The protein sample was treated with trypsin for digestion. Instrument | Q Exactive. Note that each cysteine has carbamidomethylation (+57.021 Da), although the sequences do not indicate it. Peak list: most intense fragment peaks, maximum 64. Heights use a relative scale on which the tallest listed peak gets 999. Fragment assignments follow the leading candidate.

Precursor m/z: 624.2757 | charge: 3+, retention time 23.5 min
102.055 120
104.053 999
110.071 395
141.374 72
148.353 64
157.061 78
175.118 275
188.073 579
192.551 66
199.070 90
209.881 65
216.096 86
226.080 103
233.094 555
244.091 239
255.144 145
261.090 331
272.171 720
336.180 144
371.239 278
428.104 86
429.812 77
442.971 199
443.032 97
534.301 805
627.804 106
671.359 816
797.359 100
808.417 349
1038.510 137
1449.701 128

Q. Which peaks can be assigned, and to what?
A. 104.053 = imm(M) | 671.359 = y5 | 534.301 = y4 | 272.171 = y2 | 233.094 = a2 | 110.071 = imm(H) | 808.417 = y6 | 261.090 = b2 | 371.239 = y3 | 175.118 = y1 | 244.091 = EN internal | 255.144 = y2-NH3 | 336.180 = y5 2+ | 1038.510 = y8 | 102.055 = imm(E) | 226.080 = EN-H2O internal | 797.359 = y13-NH3 2+ | 216.096 = NT internal

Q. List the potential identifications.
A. MENENTNTEHHYVPR (confident)

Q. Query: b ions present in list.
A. b2.

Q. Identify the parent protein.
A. Glutamate synthase (NADPH), homotetrameric (HMPREF9195_00911, A0AA87TGR8, Treponema medium), residues 1 to 15.

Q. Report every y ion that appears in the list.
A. y1, y2, y3, y4, y5, y6 and y8.